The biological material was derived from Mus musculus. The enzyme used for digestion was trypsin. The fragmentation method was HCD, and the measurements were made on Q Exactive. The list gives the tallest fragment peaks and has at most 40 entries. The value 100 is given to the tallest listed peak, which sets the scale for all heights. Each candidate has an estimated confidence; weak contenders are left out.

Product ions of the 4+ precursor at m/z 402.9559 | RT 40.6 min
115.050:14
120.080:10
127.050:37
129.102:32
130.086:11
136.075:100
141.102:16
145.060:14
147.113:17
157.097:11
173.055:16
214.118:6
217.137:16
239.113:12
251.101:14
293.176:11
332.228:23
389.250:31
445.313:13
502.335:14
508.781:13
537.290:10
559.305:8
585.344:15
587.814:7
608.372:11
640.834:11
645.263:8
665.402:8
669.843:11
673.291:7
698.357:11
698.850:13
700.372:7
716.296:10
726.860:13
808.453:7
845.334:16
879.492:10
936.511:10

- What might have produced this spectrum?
  VGDYTHAAEYLK[GG]K - confident

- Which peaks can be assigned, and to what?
  129.10  a2
130.09  y1-NH3
136.08  imm Y
145.06  int. GD-CO
147.11  y1
157.10  b2
173.06  int. GD
239.11  int. TH
389.25  y2
502.34  y3
537.29  y8²⁺
587.81  y9²⁺
665.40  y4
673.29  b6
726.86  y11²⁺
936.51  y7

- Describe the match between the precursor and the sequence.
  Calculated m/z 402.9559 implies an error of +0.1 ppm.

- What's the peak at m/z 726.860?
  m/z 726.860 is identified as y11²⁺, representing the last 11 residues (DYTHAAEYLKK), charge 2+.